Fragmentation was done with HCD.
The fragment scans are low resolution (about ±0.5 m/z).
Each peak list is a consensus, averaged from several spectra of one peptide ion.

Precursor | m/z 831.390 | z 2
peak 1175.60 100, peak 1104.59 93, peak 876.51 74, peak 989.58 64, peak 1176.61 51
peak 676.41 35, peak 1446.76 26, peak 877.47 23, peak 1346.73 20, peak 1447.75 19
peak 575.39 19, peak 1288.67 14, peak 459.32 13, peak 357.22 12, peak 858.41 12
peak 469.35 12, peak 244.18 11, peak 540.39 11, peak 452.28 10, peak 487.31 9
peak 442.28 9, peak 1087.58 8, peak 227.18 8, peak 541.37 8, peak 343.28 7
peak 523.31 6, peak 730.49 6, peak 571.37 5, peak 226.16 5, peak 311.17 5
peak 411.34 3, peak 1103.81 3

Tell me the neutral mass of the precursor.
It is 1660.765 Da, since (m/z − 1.00728) × 2 gives that value.

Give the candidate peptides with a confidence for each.
* SQTGLADLEATNDNGR 99%

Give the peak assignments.
m/z 357.22: b4-NH3
m/z 459.32: a5
m/z 469.35: b5-H2O
m/z 487.31: b5
m/z 540.39: b6-H2O
m/z 575.39: y5
m/z 676.41: y6
m/z 730.49: y7-NH3
m/z 858.41: y8-H2O
m/z 876.51: y8
m/z 877.47: y8+i
m/z 989.58: y9
m/z 1087.58: b11
m/z 1104.59: y10
m/z 1175.60: y11
m/z 1176.61: y11+i
m/z 1288.67: y12
m/z 1446.76: y14
m/z 1447.75: y14+i

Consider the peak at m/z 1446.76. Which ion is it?
The ion at m/z 1446.76 is y14, corresponding to the last 14 residues (TGLADLEATNDNGR), charge 1+.